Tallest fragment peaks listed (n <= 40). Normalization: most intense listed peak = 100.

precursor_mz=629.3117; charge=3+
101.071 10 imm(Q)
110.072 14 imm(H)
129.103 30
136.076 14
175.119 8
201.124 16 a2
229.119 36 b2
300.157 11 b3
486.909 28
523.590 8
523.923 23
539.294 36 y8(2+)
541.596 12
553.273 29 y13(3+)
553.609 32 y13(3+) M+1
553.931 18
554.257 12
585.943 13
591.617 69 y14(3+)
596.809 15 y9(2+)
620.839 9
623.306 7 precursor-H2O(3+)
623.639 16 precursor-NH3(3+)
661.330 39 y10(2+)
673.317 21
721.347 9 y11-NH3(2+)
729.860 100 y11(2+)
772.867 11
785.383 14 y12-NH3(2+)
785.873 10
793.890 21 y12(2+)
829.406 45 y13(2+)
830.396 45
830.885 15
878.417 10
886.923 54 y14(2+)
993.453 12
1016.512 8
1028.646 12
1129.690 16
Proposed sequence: IDAQHEDAFRFMHRI
ID confidence: 0.99
Mods: none | Monoisotopic mass: 1884.9053 Da | Precursor error: +4.2 ppm | Bond coverage: 7 of 14 | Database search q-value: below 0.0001 | Source protein: UPF0237 protein SAMN02745219_00113 (SAMN02745219_00113, A0A1M6AEG9) | Order taken from the database: A8-I15

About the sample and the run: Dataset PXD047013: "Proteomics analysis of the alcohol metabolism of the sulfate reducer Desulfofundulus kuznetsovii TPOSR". The sample was prepared from Desulfofundulus sp. TPOSR. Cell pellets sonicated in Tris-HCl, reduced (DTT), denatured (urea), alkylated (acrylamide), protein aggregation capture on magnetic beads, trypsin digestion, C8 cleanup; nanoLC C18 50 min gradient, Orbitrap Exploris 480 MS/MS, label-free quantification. Sample conditions: strain: TPOSR (DSM 110707); genome: GCF_011393055.1; material: cells; treatment: lactate (20 mM) as electron donor; time: mid-exponential phase. Proteins were subjected to digestion with trypsin. The instrument was Orbitrap Exploris 480, and the fragmentation method was HCD.